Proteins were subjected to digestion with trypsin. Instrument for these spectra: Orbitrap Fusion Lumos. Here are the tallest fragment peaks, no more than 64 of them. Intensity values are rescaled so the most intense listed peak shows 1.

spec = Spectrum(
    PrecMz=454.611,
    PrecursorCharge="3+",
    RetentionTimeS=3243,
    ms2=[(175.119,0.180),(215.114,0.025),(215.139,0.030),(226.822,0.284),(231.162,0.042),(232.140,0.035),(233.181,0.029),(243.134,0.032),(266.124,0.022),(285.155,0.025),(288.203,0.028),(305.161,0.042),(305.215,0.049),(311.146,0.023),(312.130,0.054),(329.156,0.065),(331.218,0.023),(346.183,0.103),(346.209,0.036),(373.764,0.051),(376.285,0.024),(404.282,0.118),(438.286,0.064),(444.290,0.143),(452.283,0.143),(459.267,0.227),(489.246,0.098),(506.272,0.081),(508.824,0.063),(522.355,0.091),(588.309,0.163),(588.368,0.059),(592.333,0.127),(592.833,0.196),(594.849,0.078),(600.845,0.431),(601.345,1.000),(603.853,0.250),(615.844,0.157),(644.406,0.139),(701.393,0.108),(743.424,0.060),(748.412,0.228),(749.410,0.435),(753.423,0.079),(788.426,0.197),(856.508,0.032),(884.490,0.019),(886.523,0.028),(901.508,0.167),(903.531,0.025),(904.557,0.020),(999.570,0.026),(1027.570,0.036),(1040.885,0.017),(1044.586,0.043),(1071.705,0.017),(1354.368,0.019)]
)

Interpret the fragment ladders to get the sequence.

From precursor m/z 454.611 and charge 3+, the neutral mass comes to 1360.811 Da.

The y series is read from the C-terminus and starts from water plus a proton (19.018):
y1 175.119: +156.101 = R
y2 232.140: +57.021 = G
y3 346.183: +114.043 = N
y4 459.267: +113.084 = L/I
y5 588.309: +129.042 = E
y6 701.393: +113.084 = L/I
y7 788.426: +87.033 = S
y8 901.508: +113.082 = L/I
The gap from the last y ion to the whole peptide (MH+) is 460.31, which corresponds to R with the terminal +304.21

[TMTpro]-RLSLELNGR is the matched peptide, and its calculated mass is 1360.811 Da. The ladders do not distinguish L from I.

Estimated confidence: 99%
Labelled peaks: 175.12: y1 +R, 232.14: y2 +G, 346.18: y3 +N, 459.27: y4 +L, 588.31: y5 +E, 701.39: y6 +L, 788.43: y7 +S, 901.51: y8 +L, 231.16: b1²⁺ +[TMTpro]-R, 331.22: b3²⁺ +LS, 452.28: b5²⁺ +LE, 508.82: b6²⁺ +L, 215.11: y2-NH3, 329.16: y3-NH3, 884.49: y8-NH3, 644.41: b3-NH3, 886.52: b5-NH3, 285.16: int. LNG, 305.22: tag ion